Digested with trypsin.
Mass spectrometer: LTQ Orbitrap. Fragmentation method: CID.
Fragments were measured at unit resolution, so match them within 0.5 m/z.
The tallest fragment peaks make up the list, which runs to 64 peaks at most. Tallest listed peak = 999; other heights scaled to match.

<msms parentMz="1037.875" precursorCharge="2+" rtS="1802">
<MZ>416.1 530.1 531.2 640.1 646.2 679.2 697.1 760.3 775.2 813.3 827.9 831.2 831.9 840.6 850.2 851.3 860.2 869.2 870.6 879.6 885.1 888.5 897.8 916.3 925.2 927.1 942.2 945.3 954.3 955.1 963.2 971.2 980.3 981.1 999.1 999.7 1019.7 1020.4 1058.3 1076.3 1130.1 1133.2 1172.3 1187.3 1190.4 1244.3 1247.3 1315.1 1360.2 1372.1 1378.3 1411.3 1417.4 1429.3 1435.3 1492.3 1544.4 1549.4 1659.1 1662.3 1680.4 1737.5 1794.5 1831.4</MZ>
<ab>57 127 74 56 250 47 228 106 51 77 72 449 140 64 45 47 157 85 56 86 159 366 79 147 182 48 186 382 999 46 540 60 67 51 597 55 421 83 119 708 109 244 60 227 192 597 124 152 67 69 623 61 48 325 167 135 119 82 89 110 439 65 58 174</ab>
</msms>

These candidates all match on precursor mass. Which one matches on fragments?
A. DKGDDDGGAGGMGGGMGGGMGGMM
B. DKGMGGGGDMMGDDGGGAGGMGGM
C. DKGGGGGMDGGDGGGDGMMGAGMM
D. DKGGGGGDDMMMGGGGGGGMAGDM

Best fit: A
The b and y ions that match come to 39 for A, 7 for B, 11 for C and 3 for D.

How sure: 0.99
Explained peaks: [(640.1, "y7"), (697.1, "y8"), (885.1, "y10"), (942.2, "y11"), (999.1, "y12"), (1130.1, "y13"), (1187.3, "y14"), (1244.3, "y15"), (1315.1, "y16"), (1429.3, "y18"), (1544.4, "y19"), (1831.4, "y22"), (980.3, "y23^2+"), (416.1, "b4"), (646.2, "b6"), (760.3, "b8"), (831.2, "b9"), (945.3, "b11"), (1076.3, "b12"), (1133.2, "b13"), (1190.4, "b14"), (1247.3, "b15"), (1378.3, "b16"), (1435.3, "b17"), (1492.3, "b18"), (1549.4, "b19"), (775.2, "b19^2+"), (1680.4, "b20"), (840.6, "b20^2+"), (1737.5, "b21"), (869.2, "b21^2+"), (1794.5, "b22"), (897.8, "b22^2+"), (963.2, "b23^2+"), (679.2, "y8-H2O"), (1411.3, "y18-H2O"), (971.2, "y23-H2O^2+"), (813.3, "b9-H2O"), (927.1, "b11-H2O"), (1058.3, "b12-H2O"), (1172.3, "b14-H2O"), (1360.2, "b16-H2O"), (1417.4, "b17-H2O"), (1662.3, "b20-H2O"), (860.2, "a10 or b21-H2O^2+")]